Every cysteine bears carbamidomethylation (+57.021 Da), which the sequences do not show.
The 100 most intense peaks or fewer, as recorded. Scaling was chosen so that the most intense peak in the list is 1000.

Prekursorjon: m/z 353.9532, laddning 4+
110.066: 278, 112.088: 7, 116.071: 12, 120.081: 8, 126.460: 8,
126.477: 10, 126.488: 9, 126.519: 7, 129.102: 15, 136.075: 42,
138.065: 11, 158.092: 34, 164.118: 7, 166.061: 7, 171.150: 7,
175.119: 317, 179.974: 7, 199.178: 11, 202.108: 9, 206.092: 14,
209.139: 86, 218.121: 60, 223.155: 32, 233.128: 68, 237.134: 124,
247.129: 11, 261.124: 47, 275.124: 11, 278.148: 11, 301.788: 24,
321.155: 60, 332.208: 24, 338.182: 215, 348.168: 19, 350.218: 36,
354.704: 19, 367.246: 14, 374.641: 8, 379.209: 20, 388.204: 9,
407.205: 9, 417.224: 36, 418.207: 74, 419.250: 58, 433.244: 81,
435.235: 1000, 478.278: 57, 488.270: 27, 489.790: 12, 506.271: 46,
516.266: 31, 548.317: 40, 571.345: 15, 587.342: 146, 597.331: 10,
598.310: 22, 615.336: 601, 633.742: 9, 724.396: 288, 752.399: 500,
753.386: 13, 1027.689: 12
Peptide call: HVLQHHILPYR 99%
Formula: C66H101N21O14
Error: +0.0 ppm
Matched intensity: 90%
From protein: FAS1 domain-containing protein (SMACR_01367, A0A8S8ZUV7)
Protein positions: 178-188
Species: Sordaria macrospora
Observed mass: 1411.784 Da
What each peak is:
435.24 → y3
615.34 → b5
752.40 → b6
175.12 → y1
724.40 → a6
110.07 → b2-18^2+
338.18 → y2
587.34 → a5
237.13 → b2
209.14 → a2
433.24 → b7^2+
418.21 → y3-17
233.13 → internal PY-28
218.12 → y3^2+
321.16 → y2-17
478.28 → b4
261.12 → internal PY
136.08 → imm Y
548.32 → y4
350.22 → b3
417.22 → y3-18
158.09 → y1-17
516.27 → internal LQHH
332.21 → b3-18
598.31 → b5-17
379.21 → internal LQH
489.79 → b8^2+
275.12 → internal HH
247.13 → internal HH-28
597.33 → b5-18
112.09 → imm R-17

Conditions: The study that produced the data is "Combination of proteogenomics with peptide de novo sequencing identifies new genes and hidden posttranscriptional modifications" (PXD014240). Taxonomy: Sordaria macrospora. Conditions of this sample: strain: R19027 (wild type); genotype: wild type; genome: PRJNA391581; material: mycelium; time: 7 days; medium: BMM liquid medium; method: trypsin digestion, pH 8. Protein cleavage by trypsin.